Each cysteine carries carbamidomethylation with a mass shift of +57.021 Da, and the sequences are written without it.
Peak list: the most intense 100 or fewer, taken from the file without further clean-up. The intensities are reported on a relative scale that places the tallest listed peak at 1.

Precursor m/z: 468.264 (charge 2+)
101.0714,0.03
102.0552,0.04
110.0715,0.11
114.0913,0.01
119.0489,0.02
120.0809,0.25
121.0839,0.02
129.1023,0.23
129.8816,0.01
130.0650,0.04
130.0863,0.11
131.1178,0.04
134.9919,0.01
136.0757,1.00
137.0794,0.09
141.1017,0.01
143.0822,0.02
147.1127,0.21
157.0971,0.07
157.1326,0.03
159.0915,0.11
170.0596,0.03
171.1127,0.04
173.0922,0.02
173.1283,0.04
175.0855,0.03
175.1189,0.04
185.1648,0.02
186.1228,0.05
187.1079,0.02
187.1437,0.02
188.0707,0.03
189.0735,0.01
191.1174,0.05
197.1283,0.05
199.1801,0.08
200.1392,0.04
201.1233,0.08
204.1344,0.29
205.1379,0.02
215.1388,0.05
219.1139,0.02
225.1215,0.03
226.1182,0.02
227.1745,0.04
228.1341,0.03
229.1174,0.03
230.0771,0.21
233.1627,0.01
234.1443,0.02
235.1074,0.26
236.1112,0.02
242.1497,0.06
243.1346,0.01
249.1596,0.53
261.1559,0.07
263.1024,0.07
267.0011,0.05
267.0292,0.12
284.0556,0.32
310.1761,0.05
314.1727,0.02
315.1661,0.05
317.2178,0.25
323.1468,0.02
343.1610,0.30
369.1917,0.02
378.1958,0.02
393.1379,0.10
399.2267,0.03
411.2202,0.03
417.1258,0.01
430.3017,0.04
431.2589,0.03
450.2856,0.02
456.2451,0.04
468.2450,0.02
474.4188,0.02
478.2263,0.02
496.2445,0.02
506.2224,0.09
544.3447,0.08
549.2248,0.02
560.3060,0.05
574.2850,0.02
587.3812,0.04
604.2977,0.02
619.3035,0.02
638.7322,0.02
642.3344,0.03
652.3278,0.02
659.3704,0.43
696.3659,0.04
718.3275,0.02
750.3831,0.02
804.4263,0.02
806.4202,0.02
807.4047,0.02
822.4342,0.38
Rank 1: LYDNLLGK (99%)
Chemical formula: C43H70N10O13
Theoretical neutral mass: 934.5124 Da
Matched intensity: 60%
Source protein: Myosin-7B (myh7bb, E9QF07)
Location: 549-556
Species: Danio rerio
Matched peaks: 147.1127 y1, 204.1344 y2, 317.2178 y3, 430.3017 y4, 544.3447 y5, 659.3704 y6, 822.4342 y7, 506.2224 b4, 619.3035 b5, 129.1023 y1-18, 130.0863 y1-17, 186.1228 y2-18, 187.1079 y2-17, 804.4263 y7-18, 249.1596 a2, 478.2263 a4, 171.1127 internal LG, 199.1801 internal LL-28, 200.1392 internal NL-28, 227.1745 internal LL, 228.1341 internal NL, 230.0771 internal DN, 343.1610 internal DNL, 393.1379 internal YDN, 456.2451 internal DNLL, 136.0757 immonium Y, 137.0794 immonium Y+i, 205.1379 y2+i

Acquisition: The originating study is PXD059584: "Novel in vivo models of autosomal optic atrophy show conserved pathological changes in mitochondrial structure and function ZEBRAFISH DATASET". Sample source (organism): Danio rerio. Proteins were proteolysed with trypsin. The mass spectrometer was Q Exactive. The software merged each recognised isotope cluster into one peak at charge 1.